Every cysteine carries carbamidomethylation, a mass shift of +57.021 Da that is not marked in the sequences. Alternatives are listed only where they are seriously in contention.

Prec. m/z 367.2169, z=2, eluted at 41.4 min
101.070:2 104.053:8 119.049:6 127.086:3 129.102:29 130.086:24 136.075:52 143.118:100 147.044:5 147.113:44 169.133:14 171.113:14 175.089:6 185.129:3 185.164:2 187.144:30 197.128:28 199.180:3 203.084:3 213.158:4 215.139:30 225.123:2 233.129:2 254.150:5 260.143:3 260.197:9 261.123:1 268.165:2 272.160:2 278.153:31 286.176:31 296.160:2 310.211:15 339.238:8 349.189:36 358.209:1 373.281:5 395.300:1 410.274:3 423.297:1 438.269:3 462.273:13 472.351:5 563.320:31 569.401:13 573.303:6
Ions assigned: {"104.053": "immonium M", "129.102": "y1-H2O", "130.086": "y1-NH3", "143.118": "a2", "147.113": "y1", "171.113": "b2", "175.089": "int(AM-CO)", "185.129": "int(LA)", "187.144": "int(LT-CO)", "197.128": "int(LT-H2O)", "203.084": "int(AM)", "215.139": "int(LT)", "254.150": "b3-H2O", "260.143": "y2-H2O", "261.123": "y2-NH3", "268.165": "int(TLA-H2O)", "272.160": "b3", "278.153": "y2", "286.176": "int(TLA)", "349.189": "y3", "358.209": "p-H2O^2+", "438.269": "b5-H2O", "462.273": "y4", "563.320": "y5"}
Best hit: GLTLAMK
How sure: high
PTMs: none
Theoretical neutral mass: 732.4204 Da
Intensity explained: 75%
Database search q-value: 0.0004

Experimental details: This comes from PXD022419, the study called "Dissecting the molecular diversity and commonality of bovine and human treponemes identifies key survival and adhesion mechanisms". The sample: material: cell pellet. The protease here was trypsin. Note that the instrument was Q Exactive.